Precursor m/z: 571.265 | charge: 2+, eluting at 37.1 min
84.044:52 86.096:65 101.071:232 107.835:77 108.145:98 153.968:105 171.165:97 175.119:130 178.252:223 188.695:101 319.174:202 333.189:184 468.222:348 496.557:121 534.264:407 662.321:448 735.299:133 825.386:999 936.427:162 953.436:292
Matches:
  TSQYQNTSGR (confident)
Modified residues: none
Chemical formula: C45H72N16O19
Monoisotopic mass: 1140.5160 Da
Intensity explained: 73%
Bond coverage: 6 of 9
Order not fixed by the main ion series: T1-S2, N6-T7, S8-G9
Fragment annotation: 84.044 Q-NH3 immonium | 101.071 Q immonium | 175.119 y(1) | 319.174 y(3) | 468.222 y(8)-H2O++ | 534.264 y(5) | 662.321 y(6) | 825.386 y(7) | 936.427 y(8)-NH3 | 953.436 y(8)

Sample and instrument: The digest was prepared with trypsin. Ion dissociation was performed by HCD.